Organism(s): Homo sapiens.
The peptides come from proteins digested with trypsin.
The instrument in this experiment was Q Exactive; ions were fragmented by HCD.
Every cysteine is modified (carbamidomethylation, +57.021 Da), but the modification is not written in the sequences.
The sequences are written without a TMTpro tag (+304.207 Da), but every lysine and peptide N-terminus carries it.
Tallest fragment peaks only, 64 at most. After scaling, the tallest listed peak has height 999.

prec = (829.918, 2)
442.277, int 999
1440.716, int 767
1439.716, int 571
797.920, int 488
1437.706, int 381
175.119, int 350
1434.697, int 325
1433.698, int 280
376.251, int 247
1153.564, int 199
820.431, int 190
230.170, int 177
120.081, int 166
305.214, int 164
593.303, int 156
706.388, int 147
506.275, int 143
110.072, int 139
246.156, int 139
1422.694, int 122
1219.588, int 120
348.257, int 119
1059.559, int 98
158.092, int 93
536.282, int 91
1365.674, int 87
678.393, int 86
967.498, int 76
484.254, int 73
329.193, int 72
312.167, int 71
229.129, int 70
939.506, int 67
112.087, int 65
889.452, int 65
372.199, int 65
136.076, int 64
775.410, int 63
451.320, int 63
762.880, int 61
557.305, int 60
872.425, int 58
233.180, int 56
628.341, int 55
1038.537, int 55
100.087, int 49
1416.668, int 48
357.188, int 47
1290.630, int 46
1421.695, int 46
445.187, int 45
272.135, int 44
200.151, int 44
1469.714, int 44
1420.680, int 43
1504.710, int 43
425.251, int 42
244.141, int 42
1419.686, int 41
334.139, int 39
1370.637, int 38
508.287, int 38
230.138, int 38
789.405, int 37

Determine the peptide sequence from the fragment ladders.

The precursor m/z of 829.918 at charge 2+ translates to a neutral mass of 1657.821 Da.

For the y series, read from the C-terminus and start from water plus a proton (19.018):
y1 175.119: +156.101 = R
y2 246.156: +71.037 = A
y4 506.275: +260.119 = possibly L/I + M(+15.99), or P + Y
From the end of the y ladder to the whole peptide (MH+): 1152.55 = an unread stretch

b ladder (N-terminus first), start = proton (1.007):
b1 376.251: +375.244 = A with the terminal +304.21
b2 536.282: +160.031 = C(+57.02)
b3 593.303: +57.021 = G
b4 706.388: +113.085 = L/I
b5 820.431: +114.043 = N
b6 967.498: +147.067 = F
b7 1038.537: +71.039 = A
b8 1153.564: +115.027 = D

What the steps support is ACGLNFAD{260.119}AR; they leave the rest open. L is written for L/I.

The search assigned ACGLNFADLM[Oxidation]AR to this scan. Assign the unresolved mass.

LM[Oxidation] accounts for the 260.119 gap (calc. 260.119).
Its calculated mass is 1657.824 Da, and the precursor gives 1657.821.

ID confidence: firm
Peaks accounted for:
ion	m/z
immonium R-NH3	112.087
immonium F	120.081
y1-NH3	158.092
y1	175.119
y2-NH3	229.129
y2	246.156
cleaved tag	305.214
y3-CH4SO	329.193
internal FAD	334.139
a1	348.257
b1	376.251
y4-CH4SO	442.277
internal CGLN	445.187
y4	506.275
a2	508.287
b2	536.282
y5-CH4SO	557.305
b3	593.303
y6-CH4SO	628.341
a4	678.393
b4	706.388
y7-CH4SO	775.410
p-CH4SO 2+	797.920
b5	820.431
y8-CH4SO	889.452
a6	939.506
b6	967.498
b7	1038.537
y10-CH4SO	1059.559
b8	1153.564
y11-CH4SO	1219.588